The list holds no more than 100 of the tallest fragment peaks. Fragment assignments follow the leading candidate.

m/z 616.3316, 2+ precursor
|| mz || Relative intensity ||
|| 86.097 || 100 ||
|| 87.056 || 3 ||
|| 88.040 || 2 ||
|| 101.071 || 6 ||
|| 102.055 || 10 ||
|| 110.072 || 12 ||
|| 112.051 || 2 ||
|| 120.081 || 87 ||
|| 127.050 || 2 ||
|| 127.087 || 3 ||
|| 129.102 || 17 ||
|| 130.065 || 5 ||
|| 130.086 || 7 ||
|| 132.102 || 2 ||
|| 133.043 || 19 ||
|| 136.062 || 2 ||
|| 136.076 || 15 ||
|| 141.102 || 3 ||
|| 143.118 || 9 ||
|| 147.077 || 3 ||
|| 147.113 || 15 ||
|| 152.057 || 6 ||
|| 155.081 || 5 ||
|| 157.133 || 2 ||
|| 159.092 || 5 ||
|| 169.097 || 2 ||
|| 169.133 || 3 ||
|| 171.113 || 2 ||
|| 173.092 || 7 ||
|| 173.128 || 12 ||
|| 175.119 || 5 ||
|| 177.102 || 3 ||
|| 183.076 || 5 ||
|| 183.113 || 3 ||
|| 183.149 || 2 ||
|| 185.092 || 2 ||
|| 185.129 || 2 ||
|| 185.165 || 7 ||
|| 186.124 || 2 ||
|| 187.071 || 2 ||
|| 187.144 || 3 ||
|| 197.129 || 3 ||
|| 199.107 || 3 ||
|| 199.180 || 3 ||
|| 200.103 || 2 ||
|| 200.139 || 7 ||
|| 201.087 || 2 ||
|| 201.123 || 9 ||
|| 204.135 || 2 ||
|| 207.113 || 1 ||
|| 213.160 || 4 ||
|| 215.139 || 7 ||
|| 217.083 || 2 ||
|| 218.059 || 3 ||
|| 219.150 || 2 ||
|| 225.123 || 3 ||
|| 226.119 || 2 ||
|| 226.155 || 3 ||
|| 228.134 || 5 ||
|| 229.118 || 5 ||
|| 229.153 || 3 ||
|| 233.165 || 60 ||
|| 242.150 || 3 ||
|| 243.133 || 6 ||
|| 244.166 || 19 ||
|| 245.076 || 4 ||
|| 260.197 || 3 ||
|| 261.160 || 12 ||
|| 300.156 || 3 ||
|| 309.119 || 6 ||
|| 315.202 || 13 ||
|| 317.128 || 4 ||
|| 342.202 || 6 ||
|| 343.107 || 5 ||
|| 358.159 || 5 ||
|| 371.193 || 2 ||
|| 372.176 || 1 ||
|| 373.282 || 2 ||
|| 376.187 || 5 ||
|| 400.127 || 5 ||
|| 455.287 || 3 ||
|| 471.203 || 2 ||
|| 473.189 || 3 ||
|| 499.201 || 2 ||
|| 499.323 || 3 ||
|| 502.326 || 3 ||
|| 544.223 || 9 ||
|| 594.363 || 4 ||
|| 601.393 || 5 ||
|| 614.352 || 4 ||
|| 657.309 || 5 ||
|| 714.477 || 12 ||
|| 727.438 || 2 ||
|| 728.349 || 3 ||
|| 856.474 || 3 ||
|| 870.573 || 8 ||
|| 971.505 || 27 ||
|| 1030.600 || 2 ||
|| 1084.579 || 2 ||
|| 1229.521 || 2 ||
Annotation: {"147.113": "y1 +K", "244.166": "y2 +P", "315.202": "y3 +A", "499.323": "y5 +AI", "614.352": "y6 +D", "727.438": "y7 +L", "856.474": "y8 +E", "971.505": "y9 +D", "1084.579": "y10 +I", "261.160": "b2 +FI", "376.187": "b3 +D", "129.102": "y1-18", "130.086": "y1-17", "226.155": "y2-18", "233.165": "a2", "141.102": "AP-28 internal", "157.133": "AI-28 internal", "169.097": "AP internal", "185.129": "AI internal", "187.071": "DA internal", "201.123": "ID-28 internal", "215.139": "EL-28 internal", "217.083": "DE-28 internal", "225.123": "EL-18 internal", "229.118": "ID internal", "243.133": "EL internal", "245.076": "DE internal", "300.156": "LDA internal", "358.159": "IDE internal", "371.193": "DAIA internal", "473.189": "DELD internal", "86.097": "immonium L/I", "88.040": "immonium D", "102.055": "immonium E", "120.081": "immonium F"}
Plausible peptides:
#1 FIDELDAIAPK - 0.99
Modified residues: none
Monoisotopic mass: 1230.6496 Da
Share of listed intensity explained: 61%
Cleavages seen: 9 of 10
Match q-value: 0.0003
Protein match: Transitional endoplasmic reticulum ATPase (Vcp, Q01853)
Organism: Mus musculus
Precursor neutral mass: 1230.649 Da
Residues whose order the peaks leave open: A7-I8

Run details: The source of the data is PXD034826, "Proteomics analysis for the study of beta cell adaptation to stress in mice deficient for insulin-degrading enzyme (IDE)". The sample under study is from Mus musculus. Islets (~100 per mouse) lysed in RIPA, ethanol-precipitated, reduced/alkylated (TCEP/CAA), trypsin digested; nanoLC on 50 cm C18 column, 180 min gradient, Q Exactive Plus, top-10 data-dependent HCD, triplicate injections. Sample details: strain: NOD; material: pancreatic islets. Digestion was done with trypsin. Fragment m/z values are singly charged equivalents where a charge could be assigned, and as recorded otherwise.